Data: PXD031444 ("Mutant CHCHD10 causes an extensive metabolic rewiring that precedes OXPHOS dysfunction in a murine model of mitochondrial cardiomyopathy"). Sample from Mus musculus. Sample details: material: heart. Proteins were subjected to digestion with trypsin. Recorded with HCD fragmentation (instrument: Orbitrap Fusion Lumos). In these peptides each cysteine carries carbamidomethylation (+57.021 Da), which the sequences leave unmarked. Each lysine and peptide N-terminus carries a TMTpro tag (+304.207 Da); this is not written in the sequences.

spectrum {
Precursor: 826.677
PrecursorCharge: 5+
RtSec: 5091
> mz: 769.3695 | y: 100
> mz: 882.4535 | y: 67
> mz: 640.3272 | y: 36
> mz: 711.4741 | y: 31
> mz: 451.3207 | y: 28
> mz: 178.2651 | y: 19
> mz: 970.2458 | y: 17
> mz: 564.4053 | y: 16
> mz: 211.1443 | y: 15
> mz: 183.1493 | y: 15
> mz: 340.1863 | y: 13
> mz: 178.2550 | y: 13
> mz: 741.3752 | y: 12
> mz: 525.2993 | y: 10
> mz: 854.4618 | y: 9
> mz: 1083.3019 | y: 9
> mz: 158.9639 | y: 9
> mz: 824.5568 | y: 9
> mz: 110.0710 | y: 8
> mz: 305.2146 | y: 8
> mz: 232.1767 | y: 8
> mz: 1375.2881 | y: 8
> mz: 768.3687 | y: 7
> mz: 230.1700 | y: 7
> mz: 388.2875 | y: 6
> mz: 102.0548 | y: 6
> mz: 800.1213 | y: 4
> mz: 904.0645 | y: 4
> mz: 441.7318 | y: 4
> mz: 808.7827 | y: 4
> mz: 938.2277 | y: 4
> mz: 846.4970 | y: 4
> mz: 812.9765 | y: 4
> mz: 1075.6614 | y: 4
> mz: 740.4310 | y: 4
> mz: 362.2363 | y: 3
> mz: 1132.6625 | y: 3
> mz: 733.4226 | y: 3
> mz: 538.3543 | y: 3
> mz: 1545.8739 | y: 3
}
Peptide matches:
1) GYDEIPLEPNDKTEILKEGNHLFLK - 99%
Modifications: only the fixed ones | Intensity explained: 79% | Bond coverage: 12 of 24 | Taxon: Mus musculus | Order not shown by the fragments: P6-E8, P9-I15, L16-G19, N20-H21
Fragment matches:
mz,ion
451.3207,y1
564.4053,y2
711.4741,y3
824.5568,y4
1075.6614,y6
904.0645,y10^2
970.2458,y17^3
1083.3019,y20^3
362.2363,b1
525.2993,b2
640.3272,b3
769.3695,b4
882.4535,b5
741.3752,a4
854.4618,a5
183.1493,IP-CO internal
211.1443,IP internal
340.1863,EIP internal
733.4226,KEGN internal
102.0548,imm(E)
110.0710,imm(H)
305.2146,whole tag